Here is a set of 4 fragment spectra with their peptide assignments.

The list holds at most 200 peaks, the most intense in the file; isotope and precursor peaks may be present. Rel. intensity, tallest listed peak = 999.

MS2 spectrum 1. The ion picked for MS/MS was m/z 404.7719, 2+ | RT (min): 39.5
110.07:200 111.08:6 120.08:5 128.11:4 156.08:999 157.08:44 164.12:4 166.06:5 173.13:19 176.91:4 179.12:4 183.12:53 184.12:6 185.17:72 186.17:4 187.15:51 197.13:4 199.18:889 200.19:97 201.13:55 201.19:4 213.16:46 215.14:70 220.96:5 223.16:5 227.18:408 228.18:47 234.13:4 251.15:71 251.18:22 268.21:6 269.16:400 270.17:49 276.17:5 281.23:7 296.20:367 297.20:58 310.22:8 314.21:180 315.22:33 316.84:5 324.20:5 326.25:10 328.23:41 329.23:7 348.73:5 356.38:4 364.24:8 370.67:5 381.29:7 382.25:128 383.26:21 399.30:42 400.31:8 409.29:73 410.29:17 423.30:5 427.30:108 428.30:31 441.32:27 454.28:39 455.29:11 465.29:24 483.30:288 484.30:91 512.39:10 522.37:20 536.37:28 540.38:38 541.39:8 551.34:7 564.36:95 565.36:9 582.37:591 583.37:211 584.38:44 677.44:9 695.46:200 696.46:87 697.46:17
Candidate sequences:
#1 ILVTLLH: 98%
Error: +9.2 ppm
Intensity explained: 96%
Peak annotations:
156.08  y1
269.16  y2
382.25  y3
483.30  y4
582.37  y5
695.46  y6
227.18  b2
326.25  b3
427.30  b4
540.38  b5
251.15  y2-H2O
364.24  y3-H2O
465.29  y4-H2O
564.36  y5-H2O
677.44  y6-H2O
409.29  b4-H2O
522.37  b5-H2O
199.18  a2
399.30  a4
512.39  a5
173.13  int. VT-CO
183.12  int. VT-H2O
185.17  int. LV-CO
187.15  int. TL-CO
197.13  int. TL-H2O
201.13  int. VT
213.16  int. LV
215.14  int. TL
296.20  int. LVT-H2O
310.22  int. TLL-H2O
314.21  int. LVT
328.23  int. TLL
110.07  imm H
111.08  imm H iso1
157.08  y1 iso1
184.12  int. VT-H2O iso1
186.17  int. LV-CO iso1
200.19  a2 iso1
201.19  a2 iso2
228.18  b2 iso1
270.17  y2 iso1
297.20  int. LVT-H2O iso1
315.22  int. LVT iso1
329.23  int. TLL iso1
383.26  y3 iso1
400.31  a4 iso1
428.30  b4 iso1
484.30  y4 iso1
565.36  y5-H2O iso1
583.37  y5 iso1
584.38  y5 iso2
696.46  y6 iso1
697.46  y6 iso2

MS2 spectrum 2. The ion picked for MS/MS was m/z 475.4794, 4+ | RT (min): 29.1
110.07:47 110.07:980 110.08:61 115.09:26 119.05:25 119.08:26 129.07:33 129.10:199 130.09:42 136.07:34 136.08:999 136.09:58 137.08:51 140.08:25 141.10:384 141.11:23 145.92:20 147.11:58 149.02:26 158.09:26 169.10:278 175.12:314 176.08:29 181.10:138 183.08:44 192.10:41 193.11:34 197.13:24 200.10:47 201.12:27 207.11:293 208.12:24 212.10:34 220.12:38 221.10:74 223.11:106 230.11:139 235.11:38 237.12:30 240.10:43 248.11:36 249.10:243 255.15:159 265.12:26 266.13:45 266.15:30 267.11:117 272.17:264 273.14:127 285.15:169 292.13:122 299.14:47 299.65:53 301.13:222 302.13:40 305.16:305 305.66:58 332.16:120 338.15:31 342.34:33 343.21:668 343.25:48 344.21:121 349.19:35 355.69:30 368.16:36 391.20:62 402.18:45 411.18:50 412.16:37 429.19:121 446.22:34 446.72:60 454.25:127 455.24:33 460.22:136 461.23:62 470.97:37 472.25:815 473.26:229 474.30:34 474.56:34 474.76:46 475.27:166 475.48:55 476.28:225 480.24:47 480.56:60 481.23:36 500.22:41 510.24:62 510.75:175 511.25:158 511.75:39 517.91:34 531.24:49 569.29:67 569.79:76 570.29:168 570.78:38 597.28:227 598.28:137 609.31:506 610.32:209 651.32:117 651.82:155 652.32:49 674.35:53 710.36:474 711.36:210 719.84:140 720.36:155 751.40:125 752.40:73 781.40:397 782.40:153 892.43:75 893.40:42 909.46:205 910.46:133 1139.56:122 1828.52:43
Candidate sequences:
#1 PAYQHYTQQATHEAPR via the M+1 peak: 90%
Intensity explained: 77%
Protein: Transmembrane protein 184A (TMEM184A, Q6ZMB5)
Position in protein: 369-384
Peak annotations:
175.12  y1
272.17  y2
343.21  y3
472.25  y4
609.31  y5
305.16  y5(2+)
710.36  y6
355.69  y6(2+)
781.40  y7
391.20  y7(2+)
909.46  y8
569.79  y10(2+)
651.32  y11(2+)
719.84  y12(2+)
480.24  y12(3+)
169.10  b2
332.16  b3
460.22  b4
597.28  b5
299.14  b5(2+)
158.09  y1-NH3
255.15  y2-NH3
454.25  y4-H2O
892.43  y8-NH3
446.22  y8-H2O(2+)
446.72  y8-NH3(2+)
510.75  y9-NH3(2+)
141.10  a2
569.29  a5
470.97  p-NH3(4+)
200.10  int. QA
207.11  int. AY-CO
212.10  int. TQ-H2O
230.11  int. TQ
235.11  int. AY
237.12  int. YT-CO
249.10  int. HE-H2O
265.12  int. YT
266.13  int. QH
267.11  int. HE
273.14  int. HY-CO
292.13  int. YQ
301.13  int. HY
338.15  int. HEA
368.16  int. THE
402.18  int. HYT
429.19  int. YQH
500.22  int. AYQH
110.07  imm H
136.08  imm Y
137.08  imm Y iso1
208.12  int. AY-CO iso1
299.65  b5(2+) iso1
302.13  int. HY iso1
305.66  y5(2+) iso1
344.21  y3 iso1
461.23  b4 iso1
473.26  y4 iso1
570.29  y10(2+) iso1
570.78  y10(2+) iso2
598.28  b5 iso1
610.32  y5 iso1
651.82  y11(2+) iso1
652.32  y11(2+) iso2
711.36  y6 iso1
782.40  y7 iso1

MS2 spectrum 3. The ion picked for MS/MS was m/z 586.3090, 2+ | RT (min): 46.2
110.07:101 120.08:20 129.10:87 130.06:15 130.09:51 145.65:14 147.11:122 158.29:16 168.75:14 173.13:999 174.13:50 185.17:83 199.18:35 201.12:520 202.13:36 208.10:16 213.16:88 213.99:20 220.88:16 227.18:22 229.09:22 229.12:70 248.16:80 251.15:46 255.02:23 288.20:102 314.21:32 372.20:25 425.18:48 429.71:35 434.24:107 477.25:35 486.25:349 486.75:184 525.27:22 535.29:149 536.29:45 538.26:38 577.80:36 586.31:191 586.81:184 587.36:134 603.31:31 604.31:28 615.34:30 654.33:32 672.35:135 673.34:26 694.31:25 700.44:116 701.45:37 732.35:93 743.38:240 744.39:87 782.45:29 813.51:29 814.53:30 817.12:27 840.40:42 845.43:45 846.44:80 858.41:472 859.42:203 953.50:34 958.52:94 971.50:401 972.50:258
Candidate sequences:
#1 SLLDAHTWTK: 99%
Error: +0.1 ppm
Intensity explained: 79%
Peak annotations:
147.11  y1
248.16  y2
434.24  y3
535.29  y4
672.35  y5
743.38  y6
372.20  y6(2+)
858.41  y7
429.71  y7(2+)
971.50  y8
486.25  y8(2+)
201.12  b2
314.21  b3
129.10  y1-H2O
130.09  y1-NH3
654.33  y5-H2O
840.40  y7-H2O
477.25  y8-H2O(2+)
173.13  a2
586.31  p(2+)
199.18  int. LL-CO
227.18  int. LL
229.12  int. LD
425.18  int. DAHT
110.07  imm H
174.13  a2 iso1
202.13  b2 iso1
486.75  y8(2+) iso1
536.29  y4 iso1
586.81  p(2+) iso1
673.34  y5 iso1
744.39  y6 iso1
859.42  y7 iso1
972.50  y8 iso1

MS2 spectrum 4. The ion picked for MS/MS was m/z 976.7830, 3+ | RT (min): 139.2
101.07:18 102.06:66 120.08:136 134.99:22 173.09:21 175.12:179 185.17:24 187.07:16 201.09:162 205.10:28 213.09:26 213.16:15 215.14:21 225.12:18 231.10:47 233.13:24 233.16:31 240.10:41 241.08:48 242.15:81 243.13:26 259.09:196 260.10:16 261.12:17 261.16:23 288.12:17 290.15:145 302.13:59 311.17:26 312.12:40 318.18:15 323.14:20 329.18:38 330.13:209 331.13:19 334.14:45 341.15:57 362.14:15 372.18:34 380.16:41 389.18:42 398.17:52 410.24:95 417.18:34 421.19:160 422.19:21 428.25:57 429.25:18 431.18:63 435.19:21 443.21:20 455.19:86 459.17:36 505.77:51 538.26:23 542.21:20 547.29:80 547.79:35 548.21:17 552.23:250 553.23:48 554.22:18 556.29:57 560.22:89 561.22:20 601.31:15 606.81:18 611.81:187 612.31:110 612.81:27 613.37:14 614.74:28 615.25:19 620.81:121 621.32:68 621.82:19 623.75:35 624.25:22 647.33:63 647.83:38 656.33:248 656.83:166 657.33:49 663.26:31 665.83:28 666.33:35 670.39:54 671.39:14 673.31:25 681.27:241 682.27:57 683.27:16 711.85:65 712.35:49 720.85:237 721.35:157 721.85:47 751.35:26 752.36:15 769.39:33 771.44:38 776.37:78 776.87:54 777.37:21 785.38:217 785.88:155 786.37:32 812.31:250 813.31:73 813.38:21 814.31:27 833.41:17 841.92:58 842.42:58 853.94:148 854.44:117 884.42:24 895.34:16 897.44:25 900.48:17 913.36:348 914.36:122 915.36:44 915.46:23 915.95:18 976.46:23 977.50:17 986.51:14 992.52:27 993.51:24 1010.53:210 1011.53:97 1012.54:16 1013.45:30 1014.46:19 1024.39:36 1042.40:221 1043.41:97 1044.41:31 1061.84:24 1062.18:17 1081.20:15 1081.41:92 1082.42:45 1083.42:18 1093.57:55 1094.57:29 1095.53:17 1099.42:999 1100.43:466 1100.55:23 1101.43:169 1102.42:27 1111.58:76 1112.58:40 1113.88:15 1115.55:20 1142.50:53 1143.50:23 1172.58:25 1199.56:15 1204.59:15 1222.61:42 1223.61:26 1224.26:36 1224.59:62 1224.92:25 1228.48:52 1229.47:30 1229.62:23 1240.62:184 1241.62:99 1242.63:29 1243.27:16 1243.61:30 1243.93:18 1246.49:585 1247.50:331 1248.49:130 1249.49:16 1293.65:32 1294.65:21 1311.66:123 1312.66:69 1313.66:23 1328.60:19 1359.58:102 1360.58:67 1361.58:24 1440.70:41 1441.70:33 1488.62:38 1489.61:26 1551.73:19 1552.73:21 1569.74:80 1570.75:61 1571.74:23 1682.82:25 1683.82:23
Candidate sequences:
#1 [Acetyl]-QGARIQSVKTEAEELFGETMEMMDR: 85%
Error: -6.5 ppm
Intensity explained: 54%
Protein: Laminin subunit beta-3 (LAMB3, Q13751)
Position in protein: 1101-1125
Peak annotations:
175.12  y1
290.15  y2
421.19  y3
552.23  y4
681.27  y5
812.31  y6
913.36  y7
1042.40  y8
1099.42  y9
1246.49  y10
623.75  y10(2+)
1359.58  y11
1488.62  y12
663.26  y5-H2O
895.34  y7-H2O
1024.39  y8-H2O
1081.41  y9-H2O
1228.48  y10-H2O
614.74  y10-H2O(2+)
1115.55  b20-H2O(2+)
173.09  int. EA-CO
187.07  int. GE
201.09  int. EA
205.10  int. FG
213.09  int. TE-H2O
215.14  int. EL-CO
225.12  int. EL-H2O
231.10  int. TE
233.16  int. LF-CO
241.08  int. EE-H2O
242.15  int. IQ
243.13  int. EL
259.09  int. EE
261.16  int. LF
288.12  int. GET
302.13  int. TEA
311.17  int. IQS-H2O
312.12  int. EAE-H2O
318.18  int. LFG
329.18  int. IQS
330.13  int. EAE
334.14  int. FGE
362.14  int. ETM
372.18  int. EEL
428.25  int. IQSV
431.18  int. TEAE
435.19  int. FGET
443.21  int. AEEL
459.17  int. EAEE
101.07  imm Q
102.06  imm E
120.08  imm F
260.10  int. EE iso1
331.13  int. EAE iso1
422.19  y3 iso1
429.25  int. IQSV iso1
553.23  y4 iso1
615.25  y10-H2O(2+) iso1
624.25  y10(2+) iso1
682.27  y5 iso1
914.36  y7 iso1
915.36  y7 iso2
1043.41  y8 iso1
1044.41  y8 iso2
1082.42  y9-H2O iso1
1083.42  y9-H2O iso2
1100.43  y9 iso1
1101.43  y9 iso2
1102.42  y9 iso3
1247.50  y10 iso1
1248.49  y10 iso2
1249.49  y10 iso3
1360.58  y11 iso1
1361.58  y11 iso2
1489.61  y12 iso1

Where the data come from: Organism(s): Homo sapiens. The fragments were produced by HCD.